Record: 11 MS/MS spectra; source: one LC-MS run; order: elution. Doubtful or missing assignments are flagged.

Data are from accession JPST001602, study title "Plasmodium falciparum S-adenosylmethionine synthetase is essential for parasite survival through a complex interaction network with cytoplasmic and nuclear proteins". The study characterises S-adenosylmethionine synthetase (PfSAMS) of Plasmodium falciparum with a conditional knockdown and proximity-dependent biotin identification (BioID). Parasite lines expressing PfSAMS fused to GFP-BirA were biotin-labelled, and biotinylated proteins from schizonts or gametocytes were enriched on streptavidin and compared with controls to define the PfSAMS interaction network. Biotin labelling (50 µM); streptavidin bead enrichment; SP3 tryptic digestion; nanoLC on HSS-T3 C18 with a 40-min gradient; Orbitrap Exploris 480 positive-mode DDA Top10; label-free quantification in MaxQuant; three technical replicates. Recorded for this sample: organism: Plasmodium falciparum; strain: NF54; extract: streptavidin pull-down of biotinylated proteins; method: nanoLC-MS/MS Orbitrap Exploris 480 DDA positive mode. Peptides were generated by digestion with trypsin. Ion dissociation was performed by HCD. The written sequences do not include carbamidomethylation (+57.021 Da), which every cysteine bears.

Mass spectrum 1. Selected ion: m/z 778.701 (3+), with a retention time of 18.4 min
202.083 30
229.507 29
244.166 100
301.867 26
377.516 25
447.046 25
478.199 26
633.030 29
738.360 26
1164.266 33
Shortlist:
#1 NSNNNDTVGNSSSTEDINKVPK (0.60)
Measured neutral mass: 2333.081 Da
Matched peaks: 244.166 [y2], 738.360 [y14(2+)], 202.083 [b2]

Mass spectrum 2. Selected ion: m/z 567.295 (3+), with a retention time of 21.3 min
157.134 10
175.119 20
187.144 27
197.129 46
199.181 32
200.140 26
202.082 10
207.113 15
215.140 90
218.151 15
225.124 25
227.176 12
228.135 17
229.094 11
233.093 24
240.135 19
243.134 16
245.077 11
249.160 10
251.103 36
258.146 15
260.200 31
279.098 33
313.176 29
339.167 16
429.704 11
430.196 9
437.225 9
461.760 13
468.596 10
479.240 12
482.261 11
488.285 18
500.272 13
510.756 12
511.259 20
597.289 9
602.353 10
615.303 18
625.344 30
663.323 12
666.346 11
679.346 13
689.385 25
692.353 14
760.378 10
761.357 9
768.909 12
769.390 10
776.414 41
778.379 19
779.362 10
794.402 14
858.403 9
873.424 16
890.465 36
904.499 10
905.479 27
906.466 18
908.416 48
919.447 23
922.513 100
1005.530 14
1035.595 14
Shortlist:
#1 YDEEKLPSIHNNIK (0.99)
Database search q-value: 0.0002 | Measured neutral mass: 1698.863 Da | Order not shown by the fragments: E3-K5, P7-I9, I13-K14
Matched peaks: 260.200 [y2], 488.285 [y4], 625.344 [y5], 313.176 [y5(2+)], 922.513 [y8], 461.760 [y8(2+)], 1035.595 [y9], 768.909 [y13(2+)], 279.098 [b2], 904.499 [y8-H2O], 905.479 [y8-NH3], 429.704 [b7-NH3(2+)], 251.103 [a2], 479.240 [int(IHNN)], 500.272 [int(EEKL)], 663.323 [int(PSIHNN)]

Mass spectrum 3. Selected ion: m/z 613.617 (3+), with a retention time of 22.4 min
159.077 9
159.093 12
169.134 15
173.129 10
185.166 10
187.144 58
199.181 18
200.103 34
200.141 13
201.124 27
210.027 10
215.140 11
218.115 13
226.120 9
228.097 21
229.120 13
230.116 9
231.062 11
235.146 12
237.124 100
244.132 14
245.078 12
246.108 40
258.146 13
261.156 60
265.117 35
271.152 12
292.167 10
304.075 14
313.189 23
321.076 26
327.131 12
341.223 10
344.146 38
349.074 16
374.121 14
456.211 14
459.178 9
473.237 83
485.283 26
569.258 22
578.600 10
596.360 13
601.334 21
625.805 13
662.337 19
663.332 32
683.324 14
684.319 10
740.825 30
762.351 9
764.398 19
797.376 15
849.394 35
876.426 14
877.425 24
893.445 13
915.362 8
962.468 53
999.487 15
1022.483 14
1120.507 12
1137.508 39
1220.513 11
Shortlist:
#1 SGTLDDIDEEYKPDNK (0.99)
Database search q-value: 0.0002 | Measured neutral mass: 1837.829 Da | Order not shown by the fragments: S1-T3, P13-D14, N15-K16
Matched peaks: 261.156 [y2], 473.237 [y4], 237.124 [y4(2+)], 601.334 [y5], 764.398 [y6], 893.445 [y7], 1022.483 [y8], 1137.508 [y9], 569.258 [y9(2+)], 625.805 [y10(2+)], 683.324 [y11(2+)], 740.825 [y12(2+)], 797.376 [y13(2+)], 246.108 [b3], 244.132 [y2-NH3], 292.167 [y5-H2O(2+)], 876.426 [y7-NH3], 228.097 [b3-H2O], 456.211 [b5-H2O], 684.319 [b7-H2O], 1220.513 [b11-H2O], 218.115 [a3], 159.077 [int(GT)], 187.144 [int(TL-CO)], 201.124 [int(LD-CO)], 215.140 [int(TL)], 229.120 [int(LD)], 231.062 [int(DD)], 245.078 [int(DE)], 327.131 [int(PDN)], 344.146 [int(LDD)], 374.121 [int(DEE)], 459.178 [int(DDID)]

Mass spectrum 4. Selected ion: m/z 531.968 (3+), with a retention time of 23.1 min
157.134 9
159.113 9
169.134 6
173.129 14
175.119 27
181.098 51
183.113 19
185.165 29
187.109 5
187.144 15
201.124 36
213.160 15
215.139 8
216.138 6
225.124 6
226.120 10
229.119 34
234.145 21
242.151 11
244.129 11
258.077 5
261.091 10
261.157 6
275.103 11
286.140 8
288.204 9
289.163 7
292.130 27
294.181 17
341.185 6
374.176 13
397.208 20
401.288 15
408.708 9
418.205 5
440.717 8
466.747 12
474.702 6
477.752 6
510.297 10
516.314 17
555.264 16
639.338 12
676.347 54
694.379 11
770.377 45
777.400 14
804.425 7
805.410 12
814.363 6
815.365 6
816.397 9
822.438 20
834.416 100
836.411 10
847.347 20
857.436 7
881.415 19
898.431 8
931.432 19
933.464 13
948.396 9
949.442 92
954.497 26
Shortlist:
#1 IVLADKPPIQEENK (0.90)
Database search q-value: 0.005 | Measured neutral mass: 1592.882 Da | Order not shown by the fragments: I1-V2, L3-K6, P8-E12, N13-K14
Matched peaks: 261.157 [y2], 857.436 [y7], 954.497 [y8], 477.752 [y8(2+)], 213.160 [b2], 244.129 [y2-NH3], 185.165 [a2]
Probable co-eluting peptide: LDGTCDIIR, 2+, precursor 531.77. Ions: 175.119 [y1], 229.119 [b2], 286.140 [b3], 288.204 [y2], 401.288 [y3], 516.314 [y4], 676.347 [y5], 777.400 [y6], 834.416 [y7], 949.442 [y8]

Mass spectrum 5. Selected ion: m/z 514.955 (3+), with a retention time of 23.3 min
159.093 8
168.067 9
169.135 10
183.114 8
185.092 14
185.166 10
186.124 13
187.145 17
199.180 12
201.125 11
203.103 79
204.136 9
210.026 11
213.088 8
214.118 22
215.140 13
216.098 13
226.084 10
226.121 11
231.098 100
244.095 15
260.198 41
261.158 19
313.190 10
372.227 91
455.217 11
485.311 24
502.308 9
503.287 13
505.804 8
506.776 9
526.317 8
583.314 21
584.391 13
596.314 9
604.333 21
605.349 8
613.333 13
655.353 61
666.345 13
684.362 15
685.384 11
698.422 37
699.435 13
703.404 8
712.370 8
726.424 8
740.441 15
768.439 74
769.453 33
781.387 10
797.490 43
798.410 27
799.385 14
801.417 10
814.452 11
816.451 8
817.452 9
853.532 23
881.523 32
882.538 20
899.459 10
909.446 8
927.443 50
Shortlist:
#1 KLNEQINVTLENK (0.90)
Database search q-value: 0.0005 | Measured neutral mass: 1541.843 Da | Order not shown by the fragments: K1-Q5, L10-E11, N12-K13
Matched peaks: 261.158 [y2], 503.287 [y4], 604.333 [y5], 703.404 [y6], 817.452 [y7], 613.333 [b5], 726.424 [b6], 685.384 [y6-H2O], 596.314 [b5-NH3]
Probable co-eluting peptide: TEVNVLPGAK, 2+, precursor 514.29. Ions: 231.098 [b2], 372.227 [y4], 485.311 [y5], 698.422 [y7], 797.490 [y8]

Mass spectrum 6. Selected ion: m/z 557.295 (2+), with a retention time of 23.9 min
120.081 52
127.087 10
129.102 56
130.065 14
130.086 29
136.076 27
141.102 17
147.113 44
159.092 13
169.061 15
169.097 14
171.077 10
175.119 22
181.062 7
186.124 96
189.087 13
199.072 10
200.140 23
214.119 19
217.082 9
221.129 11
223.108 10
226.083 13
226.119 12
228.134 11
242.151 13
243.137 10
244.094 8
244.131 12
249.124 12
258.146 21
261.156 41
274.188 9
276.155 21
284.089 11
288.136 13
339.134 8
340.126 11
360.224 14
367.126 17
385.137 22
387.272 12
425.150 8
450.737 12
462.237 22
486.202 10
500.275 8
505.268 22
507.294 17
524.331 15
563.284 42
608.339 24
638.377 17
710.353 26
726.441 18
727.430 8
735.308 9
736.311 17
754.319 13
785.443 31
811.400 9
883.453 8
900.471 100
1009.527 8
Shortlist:
#1 NVDFNHIVR (0.99)
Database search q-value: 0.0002 | Measured neutral mass: 1112.575 Da | Order not shown by the fragments: none
Matched peaks: 175.119 [y1], 274.188 [y2], 387.272 [y3], 524.331 [y4], 638.377 [y5], 785.443 [y6], 900.471 [y7], 450.737 [y7(2+)], 500.275 [y8(2+)], 214.119 [b2], 186.124 [a2], 120.081 [F immonium]
Probable co-eluting peptide: EGDTFTWEK, 2+, precursor 556.75. Ions: 147.113 [y1], 276.155 [y2], 462.237 [y3], 563.284 [y4], 710.353 [y5], 811.400 [y6]

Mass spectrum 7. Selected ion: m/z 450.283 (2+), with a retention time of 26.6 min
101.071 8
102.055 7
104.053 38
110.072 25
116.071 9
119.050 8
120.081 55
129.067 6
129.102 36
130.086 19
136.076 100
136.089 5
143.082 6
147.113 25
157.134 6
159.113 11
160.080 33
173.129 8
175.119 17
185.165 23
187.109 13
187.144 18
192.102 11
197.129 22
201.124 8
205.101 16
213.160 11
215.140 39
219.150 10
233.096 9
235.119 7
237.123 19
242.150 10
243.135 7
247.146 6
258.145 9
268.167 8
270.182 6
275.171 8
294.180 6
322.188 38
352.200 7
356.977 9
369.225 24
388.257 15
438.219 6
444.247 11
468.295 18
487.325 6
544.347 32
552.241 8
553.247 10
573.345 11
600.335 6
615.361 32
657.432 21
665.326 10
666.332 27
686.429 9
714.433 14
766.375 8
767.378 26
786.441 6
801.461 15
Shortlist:
#1 EIIGVLQK (0.99)
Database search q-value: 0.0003 | Measured neutral mass: 898.551 Da | Order not shown by the fragments: E1-I2
Matched peaks: 147.113 [y1], 275.171 [y2], 388.257 [y3], 487.325 [y4], 544.347 [y5], 657.432 [y6], 243.135 [b2], 129.102 [y1-H2O], 130.086 [y1-NH3], 258.145 [y2-NH3], 102.055 [a1], 215.140 [a2], 101.071 [Q immonium]
Probable co-eluting peptide: VSVFVPPR, 2+, precursor 450.77. Ions: 175.119 [y1], 187.109 [b2], 369.225 [y3], 468.295 [y4], 615.361 [y5], 714.433 [y6], 801.461 [y7]

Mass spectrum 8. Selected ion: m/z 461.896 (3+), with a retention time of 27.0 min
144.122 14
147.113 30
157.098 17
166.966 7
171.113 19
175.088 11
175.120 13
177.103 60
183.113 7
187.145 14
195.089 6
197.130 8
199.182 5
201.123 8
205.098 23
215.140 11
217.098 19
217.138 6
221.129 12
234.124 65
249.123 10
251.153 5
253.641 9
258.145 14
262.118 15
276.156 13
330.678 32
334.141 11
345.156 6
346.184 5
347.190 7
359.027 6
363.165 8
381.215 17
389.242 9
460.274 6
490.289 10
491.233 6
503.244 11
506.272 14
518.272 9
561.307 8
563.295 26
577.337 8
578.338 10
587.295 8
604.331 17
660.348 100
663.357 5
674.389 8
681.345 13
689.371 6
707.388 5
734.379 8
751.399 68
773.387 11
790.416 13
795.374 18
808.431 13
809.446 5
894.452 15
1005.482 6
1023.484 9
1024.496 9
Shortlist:
#1 GVGFEVNYHSFK (0.90)
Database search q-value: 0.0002 | Measured neutral mass: 1382.666 Da | Order not shown by the fragments: G1-V2, G3-F4, S10-F11
Matched peaks: 147.113 [y1], 381.215 [y3], 518.272 [y4], 681.345 [y5], 795.374 [y6], 894.452 [y7], 1023.484 [y8], 157.098 [b2], 1005.482 [y8-H2O], 503.244 [y8-H2O(2+)]

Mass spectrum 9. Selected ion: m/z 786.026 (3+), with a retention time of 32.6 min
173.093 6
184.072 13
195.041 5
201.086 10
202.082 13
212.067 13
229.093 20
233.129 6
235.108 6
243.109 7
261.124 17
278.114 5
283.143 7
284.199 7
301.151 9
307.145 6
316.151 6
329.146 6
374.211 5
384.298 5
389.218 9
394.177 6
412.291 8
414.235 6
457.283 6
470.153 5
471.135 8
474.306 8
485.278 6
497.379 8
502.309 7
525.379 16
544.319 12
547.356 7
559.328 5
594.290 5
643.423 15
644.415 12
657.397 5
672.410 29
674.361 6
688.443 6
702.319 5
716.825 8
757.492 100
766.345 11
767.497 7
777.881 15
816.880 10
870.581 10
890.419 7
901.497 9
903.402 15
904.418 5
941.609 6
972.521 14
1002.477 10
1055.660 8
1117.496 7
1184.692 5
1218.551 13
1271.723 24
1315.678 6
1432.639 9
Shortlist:
#1 NNNSFFSIDVTDVHGDSISCK (0.99)
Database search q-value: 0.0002 | Measured neutral mass: 2355.056 Da | Order not shown by the fragments: N3-F5, S7-I8, D9-V10, G15-D16, S17-I18, C20-K21
Matched peaks: 307.145 [y2], 394.177 [y3], 594.290 [y5], 766.345 [y7], 903.402 [y8], 1002.477 [y9], 1117.496 [y10], 1218.551 [y11], 1432.639 [y13], 716.825 [y13(2+)], 816.880 [y15(2+)], 890.419 [y16(2+)], 229.093 [b2], 212.067 [b2-NH3], 316.151 [int(SID)]
Probable co-eluting peptide: NSVSENAIPIVTLSK, 2+, precursor 786.44. Ions: 202.082 [b2], 301.151 [b3], 941.609 [y9], 1184.692 [y11], 1271.723 [y12]

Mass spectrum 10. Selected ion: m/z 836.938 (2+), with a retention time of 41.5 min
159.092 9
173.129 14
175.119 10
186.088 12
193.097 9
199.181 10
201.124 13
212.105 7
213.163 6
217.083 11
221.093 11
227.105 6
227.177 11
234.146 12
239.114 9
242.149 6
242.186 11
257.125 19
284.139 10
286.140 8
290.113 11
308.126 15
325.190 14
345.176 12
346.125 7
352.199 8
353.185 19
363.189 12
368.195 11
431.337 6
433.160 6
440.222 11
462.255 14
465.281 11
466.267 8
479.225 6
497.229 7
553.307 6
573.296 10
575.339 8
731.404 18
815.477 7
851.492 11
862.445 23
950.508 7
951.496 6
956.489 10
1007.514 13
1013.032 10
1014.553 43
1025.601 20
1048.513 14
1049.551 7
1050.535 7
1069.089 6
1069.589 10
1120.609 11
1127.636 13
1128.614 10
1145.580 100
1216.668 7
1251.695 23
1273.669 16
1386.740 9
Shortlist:
#1 LSTDEIYYLLVESK (0.99)
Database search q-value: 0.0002 | Measured neutral mass: 1671.861 Da | Order not shown by the fragments: L1-S2, T3-E5, Y8-L9, S13-K14
Matched peaks: 234.146 [y2], 363.189 [y3], 462.255 [y4], 575.339 [y5], 851.492 [y7], 1014.553 [y8], 1127.636 [y9], 201.124 [b2], 345.176 [y3-H2O], 173.129 [a2]

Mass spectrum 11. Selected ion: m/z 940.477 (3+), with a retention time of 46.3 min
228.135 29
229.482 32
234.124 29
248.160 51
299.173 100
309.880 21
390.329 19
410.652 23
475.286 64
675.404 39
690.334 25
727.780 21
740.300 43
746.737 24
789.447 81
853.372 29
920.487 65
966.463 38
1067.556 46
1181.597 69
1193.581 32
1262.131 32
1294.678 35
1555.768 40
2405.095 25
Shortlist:
#1 NAIETQDEHIINFLNFMNSINLTK (0.90)
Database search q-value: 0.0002 | Measured neutral mass: 2818.409 Da | Order not shown by the fragments: N1-I3, E4-F13, S19-I20, N21-L22, T23-K24
Matched peaks: 248.160 [y2], 475.286 [y4], 675.404 [y6], 789.447 [y7], 920.487 [y8], 1067.556 [y9], 1181.597 [y10], 1294.678 [y11], 299.173 [b3], 228.135 [int(IN)]